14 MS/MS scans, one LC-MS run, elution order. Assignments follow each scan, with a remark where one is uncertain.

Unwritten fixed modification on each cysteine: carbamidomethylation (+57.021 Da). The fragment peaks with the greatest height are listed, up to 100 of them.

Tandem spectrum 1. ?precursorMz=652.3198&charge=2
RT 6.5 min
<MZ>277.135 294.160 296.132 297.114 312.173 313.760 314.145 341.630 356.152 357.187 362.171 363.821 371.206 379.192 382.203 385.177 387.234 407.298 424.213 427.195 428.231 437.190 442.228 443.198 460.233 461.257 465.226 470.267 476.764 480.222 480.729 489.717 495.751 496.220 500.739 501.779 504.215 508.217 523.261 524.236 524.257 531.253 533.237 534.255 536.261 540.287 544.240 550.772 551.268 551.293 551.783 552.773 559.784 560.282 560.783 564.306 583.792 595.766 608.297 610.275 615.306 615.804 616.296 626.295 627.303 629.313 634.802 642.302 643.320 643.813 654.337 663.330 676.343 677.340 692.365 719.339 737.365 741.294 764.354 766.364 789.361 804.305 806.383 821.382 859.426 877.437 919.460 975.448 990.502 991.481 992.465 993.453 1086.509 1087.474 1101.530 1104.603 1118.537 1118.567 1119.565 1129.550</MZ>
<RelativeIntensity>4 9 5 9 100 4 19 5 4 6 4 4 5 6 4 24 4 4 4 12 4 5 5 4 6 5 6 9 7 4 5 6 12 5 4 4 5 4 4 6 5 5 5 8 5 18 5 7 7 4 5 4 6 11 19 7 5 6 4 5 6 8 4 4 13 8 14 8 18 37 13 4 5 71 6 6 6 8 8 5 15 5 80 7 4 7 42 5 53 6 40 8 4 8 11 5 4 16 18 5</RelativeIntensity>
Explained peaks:
| m/z | ion |
|---|---|
| 312.173 | y2 +HR |
| 427.195 | y3 +D |
| 540.287 | y4 +L |
| 677.340 | y5 +H |
| 806.383 | y6 +E |
| 919.460 | y7 +L |
| 460.233 | y7^2 |
| 990.502 | y8 +A |
| 495.751 | y8^2 |
| 1118.567 | y9 +Q |
| 559.784 | y9^2 |
| 314.145 | b3 +GQQ |
| 385.177 | b4 +A |
| 627.303 | b6 +LE |
| 764.354 | b7 +H |
| 877.437 | b8 +L |
| 992.465 | b9 +D |
| 1129.550 | b10 +H |
| 523.261 | y4-NH3 |
| 789.361 | y6-NH3 |
| 1101.530 | y9-NH3 |
| 550.772 | y9-H2O^2 |
| 551.268 | y9-NH3^2 |
| 615.306 | y10-NH3^2 |
| 296.132 | b3-H2O |
| 297.114 | b3-NH3 |
| 610.275 | b6-NH3 |
| 859.426 | b8-H2O |
| 975.448 | b9-NH3 |
| 357.187 | a4 |
| 643.320 | parent-H2O^2 |
| 643.813 | parent-NH3^2 |
| 442.228 | int(QALE) |
| 615.804 | y10-NH3^2+i |
| 1119.565 | y9+i |
Match: GQQALEHLDHR, 99%

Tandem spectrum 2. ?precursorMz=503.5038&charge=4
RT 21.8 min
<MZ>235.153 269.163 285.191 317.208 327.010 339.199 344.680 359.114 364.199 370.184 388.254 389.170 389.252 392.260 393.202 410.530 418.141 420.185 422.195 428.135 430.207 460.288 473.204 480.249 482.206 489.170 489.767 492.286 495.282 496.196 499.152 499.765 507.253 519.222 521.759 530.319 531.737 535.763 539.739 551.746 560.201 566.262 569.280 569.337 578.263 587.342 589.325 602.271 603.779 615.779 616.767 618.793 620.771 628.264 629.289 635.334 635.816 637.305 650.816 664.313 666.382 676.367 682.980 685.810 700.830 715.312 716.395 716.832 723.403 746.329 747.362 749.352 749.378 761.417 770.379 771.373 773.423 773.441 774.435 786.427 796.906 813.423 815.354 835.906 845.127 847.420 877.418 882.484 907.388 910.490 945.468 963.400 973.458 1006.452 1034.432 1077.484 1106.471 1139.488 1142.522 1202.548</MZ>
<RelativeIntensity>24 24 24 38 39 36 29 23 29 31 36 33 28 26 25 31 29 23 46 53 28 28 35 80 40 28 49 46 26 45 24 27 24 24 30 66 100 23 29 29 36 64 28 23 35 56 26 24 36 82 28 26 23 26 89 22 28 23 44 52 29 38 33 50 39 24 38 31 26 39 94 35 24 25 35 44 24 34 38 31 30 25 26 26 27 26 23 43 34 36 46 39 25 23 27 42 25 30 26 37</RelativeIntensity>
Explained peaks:
| m/z | ion |
|---|---|
| 388.254 | y4 |
| 530.319 | y6 +AA |
| 587.342 | y7 +G |
| 716.395 | y8 +E |
| 507.253 | y10^2 +HC |
| 1142.522 | y11 +E |
| 499.765 | b9^2 |
| 430.207 | y9-NH3^2 |
Match: PQPPVPRPEHCEGAAAGLK, 30%

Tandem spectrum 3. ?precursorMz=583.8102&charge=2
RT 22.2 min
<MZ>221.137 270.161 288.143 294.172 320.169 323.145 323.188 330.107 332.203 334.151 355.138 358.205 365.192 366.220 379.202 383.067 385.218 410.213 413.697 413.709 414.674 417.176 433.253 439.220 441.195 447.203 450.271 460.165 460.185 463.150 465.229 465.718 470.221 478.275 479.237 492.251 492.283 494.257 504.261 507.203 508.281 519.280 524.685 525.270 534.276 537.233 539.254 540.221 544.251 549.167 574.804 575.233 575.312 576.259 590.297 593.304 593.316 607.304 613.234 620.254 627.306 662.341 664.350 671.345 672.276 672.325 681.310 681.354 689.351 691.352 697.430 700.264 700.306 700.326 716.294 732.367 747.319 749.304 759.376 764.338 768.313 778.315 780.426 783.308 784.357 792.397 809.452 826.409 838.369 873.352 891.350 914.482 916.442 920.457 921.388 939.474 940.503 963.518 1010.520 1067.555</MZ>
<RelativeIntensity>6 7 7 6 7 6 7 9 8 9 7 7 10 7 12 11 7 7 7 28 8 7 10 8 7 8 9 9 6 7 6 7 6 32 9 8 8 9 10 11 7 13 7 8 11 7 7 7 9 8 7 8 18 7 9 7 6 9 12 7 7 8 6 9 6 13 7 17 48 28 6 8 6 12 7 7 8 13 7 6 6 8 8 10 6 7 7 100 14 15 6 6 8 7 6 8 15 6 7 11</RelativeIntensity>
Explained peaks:
| m/z | ion |
|---|---|
| 575.312 | y5 |
| 689.351 | y6 +N |
| 826.409 | y7 +H |
| 413.709 | y7^2 |
| 1010.520 | y9 +AI |
| 1067.555 | y10 +G |
| 534.276 | y10^2 |
| 478.275 | b5 |
| 792.397 | b8 +NAE |
| 358.205 | y3-NH3 |
| 671.345 | y6-H2O |
| 672.325 | y6-NH3 |
| 525.270 | y10-H2O^2 |
| 288.143 | b6-NH3^2 |
| 574.804 | parent-H2O^2 |
| 323.145 | int(HNA) |
| 365.192 | int(IHN) |
Match: VGAIHNAESLR, 99%

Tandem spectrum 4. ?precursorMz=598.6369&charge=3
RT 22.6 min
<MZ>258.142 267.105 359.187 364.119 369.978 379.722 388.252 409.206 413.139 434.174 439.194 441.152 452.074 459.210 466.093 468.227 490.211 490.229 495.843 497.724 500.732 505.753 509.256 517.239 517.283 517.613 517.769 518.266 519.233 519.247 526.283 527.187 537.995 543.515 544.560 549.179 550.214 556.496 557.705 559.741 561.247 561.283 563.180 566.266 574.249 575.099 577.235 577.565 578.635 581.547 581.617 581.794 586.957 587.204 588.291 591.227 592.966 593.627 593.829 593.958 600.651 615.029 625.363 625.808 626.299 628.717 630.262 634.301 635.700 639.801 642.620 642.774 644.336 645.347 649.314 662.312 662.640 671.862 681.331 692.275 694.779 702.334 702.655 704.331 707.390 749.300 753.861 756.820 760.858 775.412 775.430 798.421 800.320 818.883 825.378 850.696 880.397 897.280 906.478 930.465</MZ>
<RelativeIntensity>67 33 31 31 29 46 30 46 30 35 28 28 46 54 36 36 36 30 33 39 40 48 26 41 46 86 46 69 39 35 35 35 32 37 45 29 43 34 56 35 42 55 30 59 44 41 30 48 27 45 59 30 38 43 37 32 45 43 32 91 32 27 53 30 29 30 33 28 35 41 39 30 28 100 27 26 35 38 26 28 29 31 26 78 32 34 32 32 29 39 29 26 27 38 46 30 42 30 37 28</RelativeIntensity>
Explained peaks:
| m/z | ion |
|---|---|
| 388.252 | y3 +LQK |
| 645.347 | y5 +EQ |
| 379.722 | y6^2 +L |
| 775.430 | y13^2 |
| 517.283 | y13^3 |
| 468.227 | b8^2 |
| 639.801 | b11^2 +TLE |
| 258.142 | y2-NH3 |
| 364.119 | b3-H2O |
| 459.210 | b8-H2O^2 |
| 566.266 | b10-H2O^2 |
| 592.966 | parent-NH3^3 |
| 517.613 | y13^3+i |
Match: DEHARPQTTLEQLQK, 35%

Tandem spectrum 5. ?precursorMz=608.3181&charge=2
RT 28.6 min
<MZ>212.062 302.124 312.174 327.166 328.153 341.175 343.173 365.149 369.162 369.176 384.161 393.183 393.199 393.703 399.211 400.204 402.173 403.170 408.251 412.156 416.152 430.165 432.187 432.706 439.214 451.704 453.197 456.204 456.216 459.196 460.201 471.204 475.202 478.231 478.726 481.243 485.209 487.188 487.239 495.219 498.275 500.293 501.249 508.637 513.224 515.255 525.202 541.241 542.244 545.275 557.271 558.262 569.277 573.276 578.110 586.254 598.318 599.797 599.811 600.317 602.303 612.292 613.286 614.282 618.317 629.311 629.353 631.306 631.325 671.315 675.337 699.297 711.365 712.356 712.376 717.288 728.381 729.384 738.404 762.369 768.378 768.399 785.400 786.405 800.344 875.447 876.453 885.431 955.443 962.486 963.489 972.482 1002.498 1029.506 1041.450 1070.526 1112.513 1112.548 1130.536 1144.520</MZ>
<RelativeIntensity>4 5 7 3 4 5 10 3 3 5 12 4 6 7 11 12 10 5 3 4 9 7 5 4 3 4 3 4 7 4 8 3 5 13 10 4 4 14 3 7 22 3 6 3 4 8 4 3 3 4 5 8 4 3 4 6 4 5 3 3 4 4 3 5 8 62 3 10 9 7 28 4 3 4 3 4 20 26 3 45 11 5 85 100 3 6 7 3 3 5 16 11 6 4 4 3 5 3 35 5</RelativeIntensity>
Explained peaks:
| m/z | ion |
|---|---|
| 618.317 | y5 |
| 675.337 | y6 +G |
| 762.369 | y7 +S |
| 875.447 | y8 +L |
| 962.486 | y9 +S |
| 341.175 | b4 |
| 598.318 | b7 +LSG |
| 885.431 | b9 +WT |
| 972.482 | b10 +S |
| 600.317 | y5-H2O |
| 1002.498 | y10-NH3 |
| 501.249 | y10-H2O^2 |
| 599.811 | parent-NH3^2 |
Match: LT(-18.01)GSLSGWTSPK, 30% / LTGS(-18.01)LSGWTSPK, 5%

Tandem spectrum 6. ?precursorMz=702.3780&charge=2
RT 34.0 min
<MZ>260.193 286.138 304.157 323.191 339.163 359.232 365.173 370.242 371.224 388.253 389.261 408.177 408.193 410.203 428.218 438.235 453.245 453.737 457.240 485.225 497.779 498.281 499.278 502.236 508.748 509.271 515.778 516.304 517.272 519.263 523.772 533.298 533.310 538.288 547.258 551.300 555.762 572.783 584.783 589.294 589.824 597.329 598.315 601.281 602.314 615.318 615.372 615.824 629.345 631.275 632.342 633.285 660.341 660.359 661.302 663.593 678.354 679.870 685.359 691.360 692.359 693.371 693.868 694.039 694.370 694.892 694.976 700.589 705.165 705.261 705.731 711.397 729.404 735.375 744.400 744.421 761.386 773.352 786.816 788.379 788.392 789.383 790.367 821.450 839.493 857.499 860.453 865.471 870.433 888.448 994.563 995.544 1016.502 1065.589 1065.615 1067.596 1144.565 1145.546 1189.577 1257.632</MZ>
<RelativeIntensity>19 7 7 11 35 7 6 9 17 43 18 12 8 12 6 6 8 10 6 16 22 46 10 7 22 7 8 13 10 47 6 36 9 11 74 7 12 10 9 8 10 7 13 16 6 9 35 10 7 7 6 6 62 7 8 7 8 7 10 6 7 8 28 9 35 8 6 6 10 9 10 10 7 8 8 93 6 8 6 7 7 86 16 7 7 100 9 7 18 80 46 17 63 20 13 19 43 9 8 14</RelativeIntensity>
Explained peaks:
| m/z | ion |
|---|---|
| 260.193 | y2 +LK |
| 388.253 | y3 +Q |
| 516.304 | y4 +Q |
| 615.372 | y5 +V |
| 744.421 | y6 +E |
| 857.499 | y7 +L |
| 994.563 | y8 +H |
| 497.779 | y8^2 |
| 1065.615 | y9 +A |
| 533.310 | y9^2 |
| 597.329 | y10^2 +Q |
| 339.163 | b3 +LN(-17.03)Q |
| 410.203 | b4 +A |
| 547.258 | b5 +H |
| 660.341 | b6 +L |
| 789.383 | b7 +E |
| 888.448 | b8 +V |
| 1016.502 | b9 +Q |
| 508.748 | b9^2 |
| 1144.565 | b10 +Q |
| 572.783 | b10^2 |
| 1257.632 | b11 +L |
| 370.242 | y3-H2O |
| 371.224 | y3-NH3 |
| 499.278 | y4-NH3 |
| 839.493 | y7-H2O |
| 870.433 | b8-H2O |
| 519.263 | a5 |
| 632.342 | a6 |
| 761.386 | a7 |
| 860.453 | a8 |
| 693.371 | parent-H2O^2 |
| 693.868 | parent-NH3^2 |
| 694.370 | parent-NH3^2+i |
Match: LN(-17.03)QAHLEVQQLK, 65% / LNQ(-17.03)AHLEVQQLK, 5%

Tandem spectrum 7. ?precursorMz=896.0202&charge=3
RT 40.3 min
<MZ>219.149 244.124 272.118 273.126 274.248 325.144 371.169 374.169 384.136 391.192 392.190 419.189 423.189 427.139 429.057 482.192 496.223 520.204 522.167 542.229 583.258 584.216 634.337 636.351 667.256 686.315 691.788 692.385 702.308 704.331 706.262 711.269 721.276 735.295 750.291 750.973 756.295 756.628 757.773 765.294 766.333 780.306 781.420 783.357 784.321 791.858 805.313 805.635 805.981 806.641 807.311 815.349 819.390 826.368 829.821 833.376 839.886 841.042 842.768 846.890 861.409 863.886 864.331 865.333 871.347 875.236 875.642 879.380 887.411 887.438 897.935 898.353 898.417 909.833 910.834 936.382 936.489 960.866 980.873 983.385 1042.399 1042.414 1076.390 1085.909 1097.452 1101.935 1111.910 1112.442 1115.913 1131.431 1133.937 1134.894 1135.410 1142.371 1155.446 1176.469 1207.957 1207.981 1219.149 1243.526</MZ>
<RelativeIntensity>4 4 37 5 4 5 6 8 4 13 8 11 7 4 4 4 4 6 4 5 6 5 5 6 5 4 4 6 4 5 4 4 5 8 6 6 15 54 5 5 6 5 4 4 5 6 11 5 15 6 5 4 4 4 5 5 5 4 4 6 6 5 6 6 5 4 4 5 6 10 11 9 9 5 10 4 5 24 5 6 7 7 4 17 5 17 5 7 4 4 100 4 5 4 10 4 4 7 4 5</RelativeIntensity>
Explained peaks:
| m/z | ion |
|---|---|
| 423.189 | y3 +EM(+15.99)K |
| 807.311 | y6 +SHC |
| 864.331 | y7 +G |
| 1155.446 | y10 +GYA |
| 829.821 | y14^2 |
| 909.833 | y15^2 +C |
| 1133.937 | y19^2 |
| 805.313 | y20^3 +F |
| 272.118 | b3 +GDV |
| 419.189 | b4 +F |
| 766.333 | b7 +PSY |
| 1076.390 | y18-H2O^2 |
| 1101.935 | y19-CH4SO^2 |
| 244.124 | a3 |
| 391.192 | a4 |
| 865.333 | y7+i |
Match: GDVFPSYTCTCLEGYAGSHCEM(+15.99)K via the M+1 peak, 80%

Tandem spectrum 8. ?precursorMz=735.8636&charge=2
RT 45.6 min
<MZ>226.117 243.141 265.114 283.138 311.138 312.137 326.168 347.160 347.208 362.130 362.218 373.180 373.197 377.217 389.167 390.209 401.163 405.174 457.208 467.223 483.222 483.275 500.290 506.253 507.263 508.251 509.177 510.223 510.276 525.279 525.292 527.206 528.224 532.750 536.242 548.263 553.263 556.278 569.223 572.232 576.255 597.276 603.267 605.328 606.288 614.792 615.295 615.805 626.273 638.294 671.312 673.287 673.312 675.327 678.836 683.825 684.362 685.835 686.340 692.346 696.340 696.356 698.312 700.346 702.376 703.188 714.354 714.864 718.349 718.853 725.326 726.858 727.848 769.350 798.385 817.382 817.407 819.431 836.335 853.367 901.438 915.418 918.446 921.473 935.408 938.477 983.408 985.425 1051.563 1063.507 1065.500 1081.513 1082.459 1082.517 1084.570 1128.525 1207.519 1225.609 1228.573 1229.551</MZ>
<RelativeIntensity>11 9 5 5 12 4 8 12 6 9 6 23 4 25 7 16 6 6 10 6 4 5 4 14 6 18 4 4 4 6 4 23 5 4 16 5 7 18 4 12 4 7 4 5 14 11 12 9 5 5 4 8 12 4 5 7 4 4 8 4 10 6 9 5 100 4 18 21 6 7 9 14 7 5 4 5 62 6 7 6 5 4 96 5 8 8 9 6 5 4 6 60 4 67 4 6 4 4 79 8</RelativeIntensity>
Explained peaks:
| m/z | ion |
|---|---|
| 377.217 | y3 +MVK |
| 506.253 | y4 +E |
| 605.328 | y5 +V |
| 702.376 | y6 +P |
| 817.407 | y7 +D |
| 918.446 | y8 +T |
| 1081.513 | y9 +Y |
| 1228.573 | y10 +F |
| 614.792 | y10^2 |
| 700.346 | y11^2 +K(+43.01) |
| 243.141 | b2 +AK(+43.01) |
| 390.209 | b3 +F |
| 553.263 | b4 +Y |
| 769.350 | b6 +TD |
| 684.362 | y6-H2O |
| 901.438 | y8-NH3 |
| 1063.507 | y9-H2O |
| 532.750 | y9-NH3^2 |
| 606.288 | y10-NH3^2 |
| 226.117 | b2-NH3 |
| 373.180 | b3-NH3 |
| 536.242 | b4-NH3 |
| 1207.519 | b10-H2O |
| 362.218 | a3 |
| 525.279 | a4 |
| 726.858 | parent-H2O^2 |
| 265.114 | int(YT) |
| 311.138 | int(FY) |
| 326.168 | int(PVE) |
| 457.208 | int(PVEM) |
| 527.206 | int(FYTD) |
| 615.295 | y10^2+i |
| 1082.517 | y9+i |
Match: AK(+43.01)FYTDPVEMVK, 90%

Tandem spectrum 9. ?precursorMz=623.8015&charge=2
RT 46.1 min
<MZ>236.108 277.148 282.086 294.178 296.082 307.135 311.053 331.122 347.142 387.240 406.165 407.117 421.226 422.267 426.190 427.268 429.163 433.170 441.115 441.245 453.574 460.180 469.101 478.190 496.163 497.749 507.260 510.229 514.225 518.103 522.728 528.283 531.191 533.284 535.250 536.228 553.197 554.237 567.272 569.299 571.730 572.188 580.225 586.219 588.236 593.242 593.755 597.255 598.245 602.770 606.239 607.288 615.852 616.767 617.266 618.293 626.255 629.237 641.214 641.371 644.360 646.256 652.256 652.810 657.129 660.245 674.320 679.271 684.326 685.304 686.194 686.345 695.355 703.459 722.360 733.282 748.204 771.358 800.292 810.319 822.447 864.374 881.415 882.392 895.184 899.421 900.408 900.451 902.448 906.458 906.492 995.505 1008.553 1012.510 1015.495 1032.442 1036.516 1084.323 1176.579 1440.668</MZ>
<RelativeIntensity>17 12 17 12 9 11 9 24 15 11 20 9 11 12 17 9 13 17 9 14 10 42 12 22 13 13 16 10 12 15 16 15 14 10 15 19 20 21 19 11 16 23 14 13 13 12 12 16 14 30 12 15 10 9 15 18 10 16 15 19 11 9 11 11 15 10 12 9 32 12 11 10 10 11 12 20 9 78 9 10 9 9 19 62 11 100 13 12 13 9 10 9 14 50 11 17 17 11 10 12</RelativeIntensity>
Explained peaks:
| m/z | ion |
|---|---|
| 294.178 | y2 +FK |
| 441.245 | y3 +F |
| 569.299 | y4 +Q |
| 684.326 | y5 +D |
| 771.358 | y6 +S |
| 899.421 | y7 +Q |
| 1012.510 | y8 +I |
| 277.148 | y2-NH3 |
| 881.415 | y7-H2O |
| 882.392 | y7-NH3 |
| 497.749 | y8-H2O^2 |
| 331.122 | int(QSD) |
| 478.190 | int(SDQF) |
Match: AYIQSDQFFK, 99%

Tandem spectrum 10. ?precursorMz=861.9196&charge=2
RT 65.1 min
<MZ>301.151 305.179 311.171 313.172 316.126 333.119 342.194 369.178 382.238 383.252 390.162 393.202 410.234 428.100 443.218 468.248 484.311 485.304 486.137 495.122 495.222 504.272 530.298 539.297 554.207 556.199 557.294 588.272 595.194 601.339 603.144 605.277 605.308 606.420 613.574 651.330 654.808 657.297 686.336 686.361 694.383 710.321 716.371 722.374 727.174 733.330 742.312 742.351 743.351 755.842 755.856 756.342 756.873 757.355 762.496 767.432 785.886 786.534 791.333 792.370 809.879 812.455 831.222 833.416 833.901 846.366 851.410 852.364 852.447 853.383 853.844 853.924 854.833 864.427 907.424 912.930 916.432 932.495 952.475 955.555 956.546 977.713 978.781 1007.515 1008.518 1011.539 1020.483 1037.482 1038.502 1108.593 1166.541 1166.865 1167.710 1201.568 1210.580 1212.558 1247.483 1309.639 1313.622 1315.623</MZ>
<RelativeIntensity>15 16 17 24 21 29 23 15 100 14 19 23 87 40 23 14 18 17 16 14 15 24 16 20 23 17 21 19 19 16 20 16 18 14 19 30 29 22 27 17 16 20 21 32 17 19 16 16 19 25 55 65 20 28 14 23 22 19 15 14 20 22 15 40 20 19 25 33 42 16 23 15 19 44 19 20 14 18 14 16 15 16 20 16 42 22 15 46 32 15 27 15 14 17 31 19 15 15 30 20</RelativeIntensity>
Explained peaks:
| m/z | ion |
|---|---|
| 305.179 | y3 +GTK |
| 504.272 | y5 +AQ |
| 651.330 | y6 +F |
| 722.374 | y7 +A |
| 851.410 | y8 +E |
| 1037.482 | y9 +W |
| 1166.541 | y10 +E |
| 1313.622 | y11 +F |
| 657.297 | y11^2 |
| 833.416 | y15^2 |
| 311.171 | b4 |
| 410.234 | b5 +V |
| 557.294 | b6 +F |
| 686.361 | b7 +E |
| 1020.483 | y9-NH3 |
| 539.297 | b6-H2O |
| 1201.568 | b11-H2O |
Match: GPVGVFEWEAFAQGTK, 99%

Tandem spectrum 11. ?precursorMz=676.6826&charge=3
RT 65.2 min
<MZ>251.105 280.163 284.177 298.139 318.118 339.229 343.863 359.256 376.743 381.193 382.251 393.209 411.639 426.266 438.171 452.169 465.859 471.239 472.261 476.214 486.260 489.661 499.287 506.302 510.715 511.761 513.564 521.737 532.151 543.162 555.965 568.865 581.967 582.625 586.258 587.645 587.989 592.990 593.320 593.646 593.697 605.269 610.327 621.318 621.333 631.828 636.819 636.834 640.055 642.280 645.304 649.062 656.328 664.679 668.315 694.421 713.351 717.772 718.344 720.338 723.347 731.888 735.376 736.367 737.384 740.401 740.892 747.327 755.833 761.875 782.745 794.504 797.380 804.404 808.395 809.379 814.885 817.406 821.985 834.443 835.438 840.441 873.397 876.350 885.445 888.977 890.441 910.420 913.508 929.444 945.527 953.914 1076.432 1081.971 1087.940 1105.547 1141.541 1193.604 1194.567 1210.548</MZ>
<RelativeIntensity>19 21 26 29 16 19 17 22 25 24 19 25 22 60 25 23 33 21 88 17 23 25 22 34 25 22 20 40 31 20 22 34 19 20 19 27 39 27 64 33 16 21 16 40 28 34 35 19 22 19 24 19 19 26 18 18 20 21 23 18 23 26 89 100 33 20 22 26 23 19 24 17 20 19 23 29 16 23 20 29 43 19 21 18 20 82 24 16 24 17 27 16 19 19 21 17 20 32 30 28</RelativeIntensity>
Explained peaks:
| m/z | ion |
|---|---|
| 506.302 | y4 |
| 621.333 | y5 +D |
| 735.376 | y6 +N |
| 834.443 | y7 +V |
| 740.401 | y13^2 |
| 888.977 | y16^2 +PSL |
| 592.990 | y16^3 |
| 251.105 | b2 +SY |
| 472.261 | b9^2 |
| 1193.604 | b11 +SY |
| 718.344 | y6-NH3 |
| 817.406 | y7-NH3 |
| 731.888 | y13-NH3^2 |
| 593.320 | y16^3+i |
Match: SYPSLKPLGSYVNDFLAR via the M+1 peak, 60%

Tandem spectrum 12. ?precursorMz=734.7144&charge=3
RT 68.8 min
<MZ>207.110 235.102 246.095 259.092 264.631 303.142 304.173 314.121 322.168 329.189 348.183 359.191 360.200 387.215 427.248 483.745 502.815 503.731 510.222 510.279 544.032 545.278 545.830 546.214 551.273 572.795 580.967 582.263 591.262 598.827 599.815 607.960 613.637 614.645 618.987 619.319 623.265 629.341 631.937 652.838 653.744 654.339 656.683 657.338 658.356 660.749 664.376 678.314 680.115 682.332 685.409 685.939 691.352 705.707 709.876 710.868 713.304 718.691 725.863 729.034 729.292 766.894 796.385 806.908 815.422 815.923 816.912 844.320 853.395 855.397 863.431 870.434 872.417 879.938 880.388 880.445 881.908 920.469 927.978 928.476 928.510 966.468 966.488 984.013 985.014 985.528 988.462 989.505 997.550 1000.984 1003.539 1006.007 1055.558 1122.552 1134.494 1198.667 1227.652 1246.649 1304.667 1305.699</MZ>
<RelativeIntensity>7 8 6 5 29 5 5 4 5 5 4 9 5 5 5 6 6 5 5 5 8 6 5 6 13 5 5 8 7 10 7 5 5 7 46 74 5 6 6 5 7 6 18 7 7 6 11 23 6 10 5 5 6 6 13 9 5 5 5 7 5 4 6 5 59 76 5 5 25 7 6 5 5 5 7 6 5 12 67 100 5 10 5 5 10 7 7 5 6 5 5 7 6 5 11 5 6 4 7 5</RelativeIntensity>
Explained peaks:
| m/z | ion |
|---|---|
| 545.278 | y4 |
| 682.332 | y5 +H |
| 796.385 | y6 +N |
| 853.395 | y7 +G |
| 966.488 | y8 +I |
| 483.745 | y8^2 |
| 1304.667 | y11 +PQL |
| 652.838 | y11^2 |
| 766.894 | y13^2 +DL |
| 815.422 | y14^2 +P |
| 927.978 | y16^2 +PQ |
| 618.987 | y16^3 |
| 656.683 | y17^3 +L |
| 705.707 | y18^3 +F |
| 235.102 | b2 +SF |
| 348.183 | b3 +L |
| 264.631 | y4-NH3^2 |
| 806.908 | y14-NH3^2 |
| 870.434 | y15-H2O^2 |
| 880.445 | b8-H2O |
| 1006.007 | b18-NH3^2 |
| 207.110 | a2 |
| 729.034 | parent-NH3^3 |
| 619.319 | y16^3+i |
| 815.923 | y14^2+i |
| 928.476 | y16^2+i |
Match: SFLPQPDLPQLIGNHWPSR, 99%

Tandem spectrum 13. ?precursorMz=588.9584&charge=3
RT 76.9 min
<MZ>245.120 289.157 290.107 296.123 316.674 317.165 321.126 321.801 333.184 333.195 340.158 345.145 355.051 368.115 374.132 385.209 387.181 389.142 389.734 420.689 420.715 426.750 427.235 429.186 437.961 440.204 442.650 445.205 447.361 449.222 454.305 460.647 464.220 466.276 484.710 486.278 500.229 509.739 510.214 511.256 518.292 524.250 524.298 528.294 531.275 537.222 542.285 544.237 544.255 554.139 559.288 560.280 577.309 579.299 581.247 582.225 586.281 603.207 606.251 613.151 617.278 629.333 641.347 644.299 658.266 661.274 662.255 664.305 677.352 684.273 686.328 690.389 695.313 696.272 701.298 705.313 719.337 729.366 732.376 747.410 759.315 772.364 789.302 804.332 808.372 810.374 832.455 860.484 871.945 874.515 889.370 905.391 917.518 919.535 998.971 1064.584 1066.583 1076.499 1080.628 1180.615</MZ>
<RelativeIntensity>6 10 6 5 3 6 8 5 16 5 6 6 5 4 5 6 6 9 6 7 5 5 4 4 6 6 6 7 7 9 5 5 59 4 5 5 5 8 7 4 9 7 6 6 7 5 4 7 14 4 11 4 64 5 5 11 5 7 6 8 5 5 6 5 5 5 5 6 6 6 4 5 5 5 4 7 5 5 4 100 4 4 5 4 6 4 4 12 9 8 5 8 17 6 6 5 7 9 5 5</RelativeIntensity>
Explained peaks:
| m/z | ion |
|---|---|
| 333.184 | y3 +ASR |
| 464.220 | y4 +M |
| 577.309 | y5 +L |
| 289.157 | y5^2 |
| 690.389 | y6 +L |
| 747.410 | y7 +G |
| 860.484 | y8 +L |
| 917.518 | y9 +G |
| 1064.584 | y10 +F |
| 586.281 | b6 |
| 701.298 | b7 +D |
| 905.391 | b9 +FG |
| 245.120 | y2-NH3 |
| 559.288 | y5-H2O |
| 560.280 | y5-NH3 |
| 340.158 | b4-H2O |
| 440.204 | b5-NH3 |
| 684.273 | b7-NH3 |
Match: SNVGVEDFGLGLLMASR, 90%

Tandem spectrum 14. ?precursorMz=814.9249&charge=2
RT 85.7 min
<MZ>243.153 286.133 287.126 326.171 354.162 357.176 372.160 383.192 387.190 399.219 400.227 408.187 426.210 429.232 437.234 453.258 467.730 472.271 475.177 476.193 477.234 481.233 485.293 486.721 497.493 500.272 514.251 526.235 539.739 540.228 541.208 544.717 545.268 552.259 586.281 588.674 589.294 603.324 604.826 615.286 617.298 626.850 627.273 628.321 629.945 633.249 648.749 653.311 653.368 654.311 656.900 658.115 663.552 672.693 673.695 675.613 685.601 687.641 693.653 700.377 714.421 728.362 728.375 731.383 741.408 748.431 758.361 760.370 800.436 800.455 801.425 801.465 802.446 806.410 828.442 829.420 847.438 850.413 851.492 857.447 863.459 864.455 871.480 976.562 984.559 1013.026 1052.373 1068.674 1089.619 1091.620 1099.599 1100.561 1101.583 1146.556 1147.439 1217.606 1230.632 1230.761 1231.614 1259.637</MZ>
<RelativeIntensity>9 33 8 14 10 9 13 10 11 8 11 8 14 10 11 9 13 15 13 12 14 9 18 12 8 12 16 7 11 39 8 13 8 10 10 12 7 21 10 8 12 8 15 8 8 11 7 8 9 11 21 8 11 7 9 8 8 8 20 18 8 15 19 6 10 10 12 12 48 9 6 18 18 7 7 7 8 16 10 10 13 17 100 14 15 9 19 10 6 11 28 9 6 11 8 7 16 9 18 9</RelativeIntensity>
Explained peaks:
| m/z | ion |
|---|---|
| 800.455 | y7 |
| 871.480 | y8 +A |
| 984.559 | y9 +L |
| 1099.599 | y10 +D |
| 1230.632 | y11 +M |
| 286.133 | b3 +GID |
| 399.219 | b4 +L |
| 758.361 | b7 +MDL |
| 829.420 | b8 +A |
| 627.273 | b6-H2O |
| 806.410 | parent-NH3^2 |
Match: GIDLMDLASDILQPK, 85%

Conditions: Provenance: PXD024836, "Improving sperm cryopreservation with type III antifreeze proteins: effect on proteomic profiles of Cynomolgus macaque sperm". Recorded for this sample: organism: Macaca fascicularis; material: sperm. Digestion was done with trypsin. Instrument of acquisition: timsTOF Pro.